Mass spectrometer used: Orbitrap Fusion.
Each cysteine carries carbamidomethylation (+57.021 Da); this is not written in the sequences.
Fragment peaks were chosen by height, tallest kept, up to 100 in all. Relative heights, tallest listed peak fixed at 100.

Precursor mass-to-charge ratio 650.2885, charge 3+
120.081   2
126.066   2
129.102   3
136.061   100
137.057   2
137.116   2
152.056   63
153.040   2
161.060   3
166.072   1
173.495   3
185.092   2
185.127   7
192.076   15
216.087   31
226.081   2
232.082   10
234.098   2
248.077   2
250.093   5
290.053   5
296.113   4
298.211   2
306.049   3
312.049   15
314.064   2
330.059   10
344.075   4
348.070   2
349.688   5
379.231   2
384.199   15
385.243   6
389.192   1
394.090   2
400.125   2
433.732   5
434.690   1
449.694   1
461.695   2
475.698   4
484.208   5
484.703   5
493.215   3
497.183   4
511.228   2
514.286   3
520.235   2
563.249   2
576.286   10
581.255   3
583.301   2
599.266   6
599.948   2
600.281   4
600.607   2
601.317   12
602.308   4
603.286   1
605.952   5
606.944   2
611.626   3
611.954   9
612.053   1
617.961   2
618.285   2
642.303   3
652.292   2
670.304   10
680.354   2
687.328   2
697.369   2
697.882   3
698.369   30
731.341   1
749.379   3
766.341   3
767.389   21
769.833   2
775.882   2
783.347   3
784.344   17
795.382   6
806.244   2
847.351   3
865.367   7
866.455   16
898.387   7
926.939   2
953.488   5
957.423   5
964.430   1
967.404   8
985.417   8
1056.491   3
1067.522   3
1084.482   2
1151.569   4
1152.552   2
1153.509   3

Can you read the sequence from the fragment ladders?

The precursor sits at m/z 650.2885 with charge 3+, so the neutral mass is 1947.844 Da.

Take water plus a proton (19.018) as the start and read the y series from the C-terminus:
y1 185.127: +166.109 = R(+10.01)
y2 298.211: +113.084 = L/I
y3 385.243: +87.032 = S
y4 514.286: +129.043 = E
y5 601.317: +87.031 = S
y6 698.369: +97.052 = P
y7 865.367: +166.998 = S(+79.97)
y8 964.430: +99.063 = V
Whole peptide (MH+) minus the last y ion: 984.42 = an unread stretch

The b series goes from the N-terminus, and its starting value is a proton (1.007):
b? 599.266: +598.259 = an unread stretch
b? 670.304: +71.038 = A
b? 784.344: +114.040 = N
b? 898.387: +114.043 = N
b? 985.417: +87.030 = S
b? 1084.482: +99.065 = V

Result: [gap 598.259]ANNSVS[Phospho]PSESLR[Label:13C(6)15N(4)], incomplete where a mass is shown. Any L could be I.

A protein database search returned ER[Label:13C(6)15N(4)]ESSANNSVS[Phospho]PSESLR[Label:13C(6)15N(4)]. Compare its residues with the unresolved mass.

598.259: ER[Label:13C(6)15N(4)]ESS, 598.259 by calculation
The whole peptide comes to 1947.844 Da, against 1947.844 measured.

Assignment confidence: almost certain, 99%
Peak annotations: 185.127: y1, 298.211: y2, 349.688: y6 2+, 384.199: y7-H3PO4 2+, 385.243: y3, 433.732: y8-H3PO4 2+, 449.694: b8 2+, 484.208: b9-H2O 2+, 484.703: b9-NH3 2+, 493.215: b9 2+, 514.286: y4, 581.255: b5-H2O, 583.301: y5-H2O, 599.266: b5, 601.317: y5, 642.303: a6, 652.292: b6-H2O, 670.304: b6, 680.354: y6-H2O, 698.369: y6, 766.341: b7-H2O, 767.389: y7-H3PO4, 784.344: b7, 847.351: y7-H2O, 865.367: y7, 866.455: y8-H3PO4, 898.387: b8, 953.488: y9-H3PO4, 957.423: a9, 964.430: y8, 967.404: b9-H2O, 985.417: b9, 1056.491: a10, 1067.522: y10-H3PO4, 1084.482: b10, 1153.509: b11-H3PO4